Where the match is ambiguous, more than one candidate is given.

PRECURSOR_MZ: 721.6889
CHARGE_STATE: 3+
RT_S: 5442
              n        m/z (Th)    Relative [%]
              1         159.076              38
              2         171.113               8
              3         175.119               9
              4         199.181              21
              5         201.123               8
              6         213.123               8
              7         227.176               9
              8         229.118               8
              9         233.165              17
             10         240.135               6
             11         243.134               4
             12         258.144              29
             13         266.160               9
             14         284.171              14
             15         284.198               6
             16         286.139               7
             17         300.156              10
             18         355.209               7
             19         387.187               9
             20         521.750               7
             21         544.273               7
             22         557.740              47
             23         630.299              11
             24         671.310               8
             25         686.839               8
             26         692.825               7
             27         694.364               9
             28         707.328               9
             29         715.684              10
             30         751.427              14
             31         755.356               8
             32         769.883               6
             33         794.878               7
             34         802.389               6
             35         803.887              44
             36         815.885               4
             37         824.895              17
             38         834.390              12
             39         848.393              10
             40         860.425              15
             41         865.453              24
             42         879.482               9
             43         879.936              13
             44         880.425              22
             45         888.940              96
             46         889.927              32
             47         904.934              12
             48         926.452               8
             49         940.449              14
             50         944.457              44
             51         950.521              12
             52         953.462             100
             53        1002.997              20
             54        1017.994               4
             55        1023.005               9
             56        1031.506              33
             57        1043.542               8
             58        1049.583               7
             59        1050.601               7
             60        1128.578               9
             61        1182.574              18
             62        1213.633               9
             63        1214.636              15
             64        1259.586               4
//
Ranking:
1. TGVEGLYAIGDVAGAPWLAHK with a calcium ion in place of two protons (+37.947 Da) (unlocalised) [0.90]
Source protein: Dihydrolipoyl dehydrogenase (Pden_0611, A1AZM9)
Protein's organism: Paracoccus denitrificans
Assigned peaks: 284.171: y2; 355.209: y3; 751.427: y6; 879.482: y8; 950.521: y9; 1049.583: y10; 1259.586: y12; 630.299: y12^2; 686.839: y13^2; 803.887: y15^2; 860.425: y16^2; 888.940: y17^2; 953.462: y18^2; 1002.997: y19^2; 1031.506: y20^2; 159.076: b2; 258.144: b3; 387.187: b4; 266.160: y2-H2O; 794.878: y15-H2O^2; 879.936: y17-H2O^2; 880.425: y17-NH3^2; 944.457: y18-H2O^2; 240.135: b3-H2O; 715.684: prec-H2O^3; 171.113: internal GL; 201.123: internal VE-CO; 229.118: internal VE; 286.139: internal GVE; 300.156: internal EGL

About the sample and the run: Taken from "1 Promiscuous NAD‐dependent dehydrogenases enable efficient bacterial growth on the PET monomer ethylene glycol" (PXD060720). The sample analysed here came from Paracoccus denitrificans SD1. Experimental condition: material: cells. The digest was prepared with trypsin. Which instrument and fragmentation? Orbitrap Exploris 480 and HCD.